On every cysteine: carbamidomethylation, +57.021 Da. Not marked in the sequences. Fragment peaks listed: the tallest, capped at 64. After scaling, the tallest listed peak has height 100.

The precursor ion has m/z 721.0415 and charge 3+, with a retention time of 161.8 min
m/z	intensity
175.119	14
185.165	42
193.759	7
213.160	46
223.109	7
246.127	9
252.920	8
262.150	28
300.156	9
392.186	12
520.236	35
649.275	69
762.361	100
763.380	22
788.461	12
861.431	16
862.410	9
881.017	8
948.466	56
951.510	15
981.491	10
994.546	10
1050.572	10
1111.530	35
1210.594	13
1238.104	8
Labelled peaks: y1 +R = 175.119, y2 +S = 262.150, y4 +EE = 520.236, y5 +E = 649.275, y6 +L = 762.361, y7 +V = 861.431, y8 +S = 948.466, y9 +Y = 1111.530, y10 +V = 1210.594, b2 +VL = 213.160, b7 = 788.461, b8 +Y = 951.510, a2 = 185.165, internal LAD = 300.156
Top candidate: VLLADLYYVYSVLEEESR (almost certain)
Modified residues: none
Formula: C100H153N21O32
Monoisotopic mass: 2160.0991 Da
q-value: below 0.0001
Source protein: heme oxygenase (biliverdin-producing) (NEMVEDRAFT_v1g25425, A7SFB7)
Taxon: Nematostella vectensis
Measured neutral mass: 2160.103 Da

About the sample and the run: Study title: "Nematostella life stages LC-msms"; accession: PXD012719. In terms of species, the sample is from Nematostella vectensis. The protein sample was treated with trypsin for digestion. How were the spectra acquired? On Q Exactive, using HCD.